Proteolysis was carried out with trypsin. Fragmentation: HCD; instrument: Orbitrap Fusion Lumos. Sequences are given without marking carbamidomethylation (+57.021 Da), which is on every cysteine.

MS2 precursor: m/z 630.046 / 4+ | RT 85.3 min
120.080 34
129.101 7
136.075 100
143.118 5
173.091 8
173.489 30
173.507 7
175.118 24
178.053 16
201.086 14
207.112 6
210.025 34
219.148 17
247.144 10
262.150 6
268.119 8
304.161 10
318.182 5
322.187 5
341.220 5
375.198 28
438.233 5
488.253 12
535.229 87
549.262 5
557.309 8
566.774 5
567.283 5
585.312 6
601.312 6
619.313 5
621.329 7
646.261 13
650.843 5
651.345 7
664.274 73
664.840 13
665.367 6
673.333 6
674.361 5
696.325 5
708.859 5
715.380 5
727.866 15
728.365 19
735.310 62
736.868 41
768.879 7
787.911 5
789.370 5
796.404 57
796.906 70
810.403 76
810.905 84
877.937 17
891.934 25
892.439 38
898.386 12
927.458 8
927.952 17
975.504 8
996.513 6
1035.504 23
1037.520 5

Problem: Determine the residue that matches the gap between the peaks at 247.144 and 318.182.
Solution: The gap is 71.038, which matches alanine (A), residue mass 71.037.

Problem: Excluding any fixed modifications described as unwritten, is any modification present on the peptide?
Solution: Negative.

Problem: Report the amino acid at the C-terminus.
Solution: R, that is, arginine.

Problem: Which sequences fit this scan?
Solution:
#1 FVAEQVSHHPPVSGFYAECAER [99%]

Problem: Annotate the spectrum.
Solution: F immonium (120.080), Y immonium (136.075), internal-AE-CO (173.091), y(1) (175.118), internal-AE (201.086), a(2) (219.148), b(2) (247.144), y(4)^2+ (268.119), y(2) (304.161), b(3) (318.182), y(3) (375.198), internal-PPVSG (438.233), internal-PVSGF (488.253), y(4) (535.229), b(10)^2+ (566.774), y(5)-H2O (646.261), y(5) (664.274), b(12)^2+ (664.840), b(6) (674.361), b(14)-H2O^2+ (727.866), b(14)-NH3^2+ (728.365), y(6) (735.310), b(14)^2+ (736.868), b(15)^2+ (810.403), b(15)^2+ isotope (810.905), b(16)^2+ (891.934), b(16)^2+ isotope (892.439), y(7) (898.386), b(17)^2+ (927.458), b(17)^2+ isotope (927.952), b(9) (1035.504)

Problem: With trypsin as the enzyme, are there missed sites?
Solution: Missed sites: 0.

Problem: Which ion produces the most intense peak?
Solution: The ion Y immonium gives the peak at m/z 136.075; it corresponds to the immonium ion of tyrosine.

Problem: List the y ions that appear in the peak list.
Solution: y1, y2, y3, y4, y5, y6 and y7.

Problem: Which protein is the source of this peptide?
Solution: Oxysterol-binding protein-related protein 11 (Osbpl11, Q8CI95), residues 509 to 530.